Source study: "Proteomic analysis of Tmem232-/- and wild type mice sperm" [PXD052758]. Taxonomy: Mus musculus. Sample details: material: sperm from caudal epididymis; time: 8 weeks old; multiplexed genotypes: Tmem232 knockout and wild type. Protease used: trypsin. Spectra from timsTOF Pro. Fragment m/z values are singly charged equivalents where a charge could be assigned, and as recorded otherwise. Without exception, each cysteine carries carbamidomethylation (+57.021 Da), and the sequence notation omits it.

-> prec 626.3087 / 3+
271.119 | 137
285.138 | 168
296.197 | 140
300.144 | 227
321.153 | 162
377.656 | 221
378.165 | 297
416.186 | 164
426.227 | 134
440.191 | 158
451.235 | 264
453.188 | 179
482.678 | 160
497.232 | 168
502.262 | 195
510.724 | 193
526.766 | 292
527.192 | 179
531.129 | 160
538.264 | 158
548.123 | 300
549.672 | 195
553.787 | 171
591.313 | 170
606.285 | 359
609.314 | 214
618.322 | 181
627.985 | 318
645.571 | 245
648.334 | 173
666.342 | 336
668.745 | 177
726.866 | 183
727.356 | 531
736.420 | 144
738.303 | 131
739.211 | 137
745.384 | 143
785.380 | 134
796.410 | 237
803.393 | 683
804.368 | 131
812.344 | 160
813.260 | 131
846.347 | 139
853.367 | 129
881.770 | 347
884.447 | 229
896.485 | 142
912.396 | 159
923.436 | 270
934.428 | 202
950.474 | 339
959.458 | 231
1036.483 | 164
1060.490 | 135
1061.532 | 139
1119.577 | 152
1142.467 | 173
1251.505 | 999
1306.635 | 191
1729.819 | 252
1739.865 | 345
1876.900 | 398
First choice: HCKPIYQFHGLYGEK, probability 90%
Modified residues: only the fixed ones
Chemical formula: C87H125N23O22S
Calculated monoisotopic mass: 1875.9090 Da
Matched intensity: 24%
Bond coverage: 5 of 14
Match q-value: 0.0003
Protein's organism: Mus musculus
Precursor neutral mass: 1875.904 Da
Marked peaks: 502.262 -> int. PIYQ, 591.313 -> y5-H2O, 606.285 -> b9^2, 609.314 -> y5, 618.322 -> b5-H2O, 648.334 -> y6-H2O, 666.342 -> y6, 785.380 -> y7-H2O, 803.393 -> y7, 950.474 -> y8, 1739.865 -> y14, 1876.900 -> parent